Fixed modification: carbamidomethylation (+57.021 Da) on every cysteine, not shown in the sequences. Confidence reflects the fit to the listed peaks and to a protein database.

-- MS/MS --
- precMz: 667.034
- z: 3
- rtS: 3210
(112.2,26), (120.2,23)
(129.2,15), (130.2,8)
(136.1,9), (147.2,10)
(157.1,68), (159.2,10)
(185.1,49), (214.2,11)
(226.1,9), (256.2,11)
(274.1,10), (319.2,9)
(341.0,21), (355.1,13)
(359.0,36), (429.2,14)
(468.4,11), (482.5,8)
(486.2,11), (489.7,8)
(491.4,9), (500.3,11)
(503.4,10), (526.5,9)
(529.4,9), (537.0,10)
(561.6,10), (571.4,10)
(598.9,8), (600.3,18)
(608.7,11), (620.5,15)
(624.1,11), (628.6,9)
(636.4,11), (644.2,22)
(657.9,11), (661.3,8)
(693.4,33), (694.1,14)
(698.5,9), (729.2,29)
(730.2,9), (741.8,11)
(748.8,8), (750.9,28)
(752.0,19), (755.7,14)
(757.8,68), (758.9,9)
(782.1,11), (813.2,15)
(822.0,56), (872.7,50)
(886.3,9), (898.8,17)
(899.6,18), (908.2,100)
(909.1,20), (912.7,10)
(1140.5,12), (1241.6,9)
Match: ALATEGAVAREEQGLIATAK
Match confidence: almost certain, 99%
Modified residues: none
Chemical formula: C85H147N25O30
Monoisotopic mass: 1998.0746 Da
Backbone bonds with an ion: 11 of 19
Residues whose order the peaks leave open: A1-L2, R10-L15, I16-A17, T18-A19
Matched peaks: 908.2 (y_18++) | 757.8 (y_15++) | 157.1 (a_2) | 822.0 (y_16++) | 872.7 (y_17++) | 185.1 (b_2) | 693.4 (y_13++) | 729.2 (y_14++) | 644.2 (y_12++) | 608.7 (y_11++) | 486.2 (b_5) | 256.2 (b_3) | 147.2 (y_1) | 503.4 (y_5) | 319.2 (y_3) | 526.5 (b_11-H2O++) | 661.3 (parent-H2O+++)

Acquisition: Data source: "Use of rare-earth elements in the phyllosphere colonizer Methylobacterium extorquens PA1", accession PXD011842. Species: Methylorubrum extorquens PA1. Sample conditions: strain: PA1; material: bacterial cells. The digestion used trypsin. MS2 spectra: HCD, acquired on Orbitrap Fusion. Fragments were measured at unit resolution, so match them within 0.5 m/z.